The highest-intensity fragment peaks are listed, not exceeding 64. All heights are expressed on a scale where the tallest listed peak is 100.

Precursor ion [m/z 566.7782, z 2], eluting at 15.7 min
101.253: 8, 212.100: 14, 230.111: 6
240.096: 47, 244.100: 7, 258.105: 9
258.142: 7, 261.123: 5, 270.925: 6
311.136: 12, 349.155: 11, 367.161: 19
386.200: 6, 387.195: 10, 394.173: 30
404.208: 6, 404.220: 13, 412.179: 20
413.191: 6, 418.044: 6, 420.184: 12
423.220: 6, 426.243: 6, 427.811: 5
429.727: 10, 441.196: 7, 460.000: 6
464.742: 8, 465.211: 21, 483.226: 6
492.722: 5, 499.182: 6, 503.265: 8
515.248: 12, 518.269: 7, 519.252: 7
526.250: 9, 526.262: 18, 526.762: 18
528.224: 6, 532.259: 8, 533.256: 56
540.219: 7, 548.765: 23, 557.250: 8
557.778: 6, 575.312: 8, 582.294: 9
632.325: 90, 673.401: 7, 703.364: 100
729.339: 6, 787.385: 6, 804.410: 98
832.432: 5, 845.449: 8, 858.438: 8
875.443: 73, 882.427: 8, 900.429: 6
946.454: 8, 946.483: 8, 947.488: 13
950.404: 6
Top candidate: [+57.0215]-EAATAVEQEK
ID confidence: toss-up, 60%
Runners-up: E[+57.0215]AATAVEQEK (long shot, 25%)
The fragments leave the site open.
Protein: BAG family molecular chaperone regulator 2 (BAG2, O95816)
Position in protein: 44-53
Organism: Homo sapiens
Peak labels (first sequence): [(703.364, "y6"), (804.410, "y7"), (632.325, "y5"), (875.443, "y8"), (533.256, "y4"), (240.096, "b2-H2O"), (412.179, "b4-H2O"), (311.136, "b3-H2O"), (515.248, "y4-H2O"), (258.105, "b2"), (582.294, "b6-H2O"), (464.742, "y9-H2O²⁺"), (946.483, "y9"), (258.142, "y2-H2O"), (483.226, "b5-H2O"), (557.778, "precursor-H2O²⁺"), (404.208, "y3"), (729.339, "b7"), (386.200, "y3-H2O"), (230.111, "a2"), (787.385, "y7-NH3")]

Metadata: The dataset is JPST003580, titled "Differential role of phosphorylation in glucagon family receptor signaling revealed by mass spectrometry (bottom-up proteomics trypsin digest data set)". The sample material stems from Homo sapiens. Recorded for this sample: strain: FreeStyle 293-F; material: cells; treatment: vehicle (DMSO); time: 10 min. Protease used: trypsin.